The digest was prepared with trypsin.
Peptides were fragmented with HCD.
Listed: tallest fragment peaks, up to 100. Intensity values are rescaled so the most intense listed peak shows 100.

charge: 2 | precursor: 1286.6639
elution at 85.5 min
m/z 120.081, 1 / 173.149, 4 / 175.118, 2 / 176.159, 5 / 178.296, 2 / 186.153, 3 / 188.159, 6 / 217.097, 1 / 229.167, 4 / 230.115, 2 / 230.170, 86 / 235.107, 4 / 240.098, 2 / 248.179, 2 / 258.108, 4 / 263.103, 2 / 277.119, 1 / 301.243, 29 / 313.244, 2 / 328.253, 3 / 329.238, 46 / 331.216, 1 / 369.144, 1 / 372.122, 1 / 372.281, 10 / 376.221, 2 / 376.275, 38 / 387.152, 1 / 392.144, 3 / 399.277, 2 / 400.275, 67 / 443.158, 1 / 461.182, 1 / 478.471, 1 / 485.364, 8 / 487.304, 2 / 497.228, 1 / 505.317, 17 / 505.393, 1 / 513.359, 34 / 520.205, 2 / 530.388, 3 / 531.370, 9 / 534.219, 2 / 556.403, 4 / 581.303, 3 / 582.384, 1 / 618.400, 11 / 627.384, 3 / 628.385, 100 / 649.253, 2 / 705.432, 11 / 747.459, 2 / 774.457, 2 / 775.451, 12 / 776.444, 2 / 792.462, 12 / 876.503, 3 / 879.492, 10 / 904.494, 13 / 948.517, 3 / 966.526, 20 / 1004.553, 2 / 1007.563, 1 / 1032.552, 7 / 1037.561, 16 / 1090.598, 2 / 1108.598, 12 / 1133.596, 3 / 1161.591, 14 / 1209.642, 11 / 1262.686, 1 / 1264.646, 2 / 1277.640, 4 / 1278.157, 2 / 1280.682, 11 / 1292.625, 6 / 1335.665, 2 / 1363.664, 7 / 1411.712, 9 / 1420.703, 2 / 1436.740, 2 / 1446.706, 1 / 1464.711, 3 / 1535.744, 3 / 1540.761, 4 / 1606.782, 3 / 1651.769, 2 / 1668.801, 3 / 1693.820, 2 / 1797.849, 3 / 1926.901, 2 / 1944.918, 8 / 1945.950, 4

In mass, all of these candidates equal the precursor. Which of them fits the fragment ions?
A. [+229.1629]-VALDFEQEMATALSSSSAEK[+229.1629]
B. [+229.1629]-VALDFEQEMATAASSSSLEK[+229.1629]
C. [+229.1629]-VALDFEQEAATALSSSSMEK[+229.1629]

B ([+229.1629]-VALDFEQEMATAASSSSLEK[+229.1629]). How many b and y ions does each candidate match? 23 for A, 30 for B and 15 for C.

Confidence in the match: very high
Interpreted peaks:
| m/z | ion |
|---|---|
| 376.275 | y1 |
| 505.317 | y2 |
| 618.400 | y3 |
| 705.432 | y4 |
| 792.462 | y5 |
| 879.492 | y6 |
| 966.526 | y7 |
| 1037.561 | y8 |
| 1108.598 | y9 |
| 1209.642 | y10 |
| 1280.682 | y11 |
| 1411.712 | y12 |
| 1540.761 | y13 |
| 1668.801 | y14 |
| 1797.849 | y15 |
| 1944.918 | y16 |
| 329.238 | b1 |
| 400.275 | b2 |
| 513.359 | b3 |
| 628.385 | b4 |
| 775.451 | b5 |
| 904.494 | b6 |
| 1032.552 | b7 |
| 1161.591 | b8 |
| 1292.625 | b9 |
| 1363.664 | b10 |
| 1464.711 | b11 |
| 1535.744 | b12 |
| 1606.782 | b13 |
| 1693.820 | b14 |
| 487.304 | y2-18 |
| 774.457 | y5-18 |
| 948.517 | y7-18 |
| 1090.598 | y9-18 |
| 1262.686 | y11-18 |
| 1651.769 | y14-17 |
| 1926.901 | y16-18 |
| 1446.706 | b11-18 |
| 301.243 | a1 |
| 372.281 | a2 |
| 485.364 | a3 |
| 747.459 | a5 |
| 876.503 | a6 |
| 1004.553 | a7 |
| 1133.596 | a8 |
| 1335.665 | a10 |
| 1277.640 | precursor-18^2 |
| 1278.157 | precursor-17^2 |
| 235.107 | internal DF-28 |
| 240.098 | internal EQ-18 |
| 258.108 | internal EQ |
| 263.103 | internal DF |
| 277.119 | internal FE |
| 392.144 | internal DFE |
| 520.205 | internal DFEQ |
| 534.219 | internal FEQE |
| 120.081 | imm. F |
| 230.170 | whole tag |